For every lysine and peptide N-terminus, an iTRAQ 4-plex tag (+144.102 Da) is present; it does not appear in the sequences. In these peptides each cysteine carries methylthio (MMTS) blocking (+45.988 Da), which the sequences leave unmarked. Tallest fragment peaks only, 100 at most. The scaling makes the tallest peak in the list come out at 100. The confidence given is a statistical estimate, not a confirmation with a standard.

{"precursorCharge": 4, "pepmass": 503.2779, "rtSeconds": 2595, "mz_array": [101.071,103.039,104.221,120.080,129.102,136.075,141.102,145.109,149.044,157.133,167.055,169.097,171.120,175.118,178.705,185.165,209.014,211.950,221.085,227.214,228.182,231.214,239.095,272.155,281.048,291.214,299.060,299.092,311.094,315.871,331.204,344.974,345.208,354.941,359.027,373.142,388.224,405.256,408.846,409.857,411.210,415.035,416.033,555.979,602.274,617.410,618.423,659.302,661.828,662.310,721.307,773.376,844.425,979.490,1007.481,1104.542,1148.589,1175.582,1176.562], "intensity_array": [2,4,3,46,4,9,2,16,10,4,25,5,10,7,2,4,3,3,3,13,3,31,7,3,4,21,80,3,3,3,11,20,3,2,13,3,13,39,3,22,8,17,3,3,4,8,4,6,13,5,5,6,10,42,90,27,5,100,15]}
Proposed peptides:
1. IRDEEGYPAFAIVNK 50%
2. IRDEEGYPAFALVNK 50%
These differ only by I and L, which have the same mass.
Identified fragments for the first candidate:
m/z 291.214: y1
m/z 405.256: y2
m/z 617.410: y4
m/z 844.425: b6
m/z 1007.481: b7
m/z 1104.542: b8
m/z 1175.582: b9
m/z 661.828: b10^2
m/z 979.490: a7
m/z 141.102: internal PA-CO
m/z 169.097: internal PA
m/z 120.080: immonium F
m/z 136.075: immonium Y
m/z 145.109: tag ion

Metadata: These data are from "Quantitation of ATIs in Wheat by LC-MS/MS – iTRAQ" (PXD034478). Species listed for the study: Triticum aestivum and Triticum turgidum subsp. durum. Sample details: material: wholemeal flour (grain); extract: total extractable protein (50% 1-propanol, Tris-HCl, DTT), tryptic peptides; itraq mix: control cultivar (114, 116) and ATI-silenced line (115, 117). Enzyme: trypsin. Mass spectrometer: Q Exactive HF.